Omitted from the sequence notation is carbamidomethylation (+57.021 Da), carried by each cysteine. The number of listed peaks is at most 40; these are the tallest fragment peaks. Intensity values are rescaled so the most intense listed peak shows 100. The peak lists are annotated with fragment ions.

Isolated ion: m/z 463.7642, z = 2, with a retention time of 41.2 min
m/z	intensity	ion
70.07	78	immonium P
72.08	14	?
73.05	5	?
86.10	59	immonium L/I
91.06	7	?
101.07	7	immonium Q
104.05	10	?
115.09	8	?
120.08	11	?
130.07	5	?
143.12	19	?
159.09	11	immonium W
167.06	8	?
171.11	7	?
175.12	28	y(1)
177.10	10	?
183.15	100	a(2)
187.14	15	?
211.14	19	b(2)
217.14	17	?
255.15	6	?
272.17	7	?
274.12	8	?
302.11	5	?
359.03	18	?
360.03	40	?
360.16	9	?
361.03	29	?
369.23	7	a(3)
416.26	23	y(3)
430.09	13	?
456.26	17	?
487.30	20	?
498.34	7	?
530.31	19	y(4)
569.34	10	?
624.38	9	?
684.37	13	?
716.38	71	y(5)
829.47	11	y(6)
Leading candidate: PIWNQLR
Confidence: confident
Chemical formula: C43H67N13O10 | Monoisotopic mass: 925.5134 Da | Share of listed intensity explained: 56% | Species: Frankia alni | Precursor neutral mass: 925.514 Da | Order not fixed by the main ion series: Q5-L6

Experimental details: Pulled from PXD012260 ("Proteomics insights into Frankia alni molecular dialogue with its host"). The sample originates from Frankia alni ACN14a. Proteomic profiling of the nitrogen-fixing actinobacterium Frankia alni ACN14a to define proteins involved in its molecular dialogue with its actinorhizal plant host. Conditions of this sample: strain: ACN14a. The protein sample was treated with trypsin for digestion. Which instrument? Q Exactive.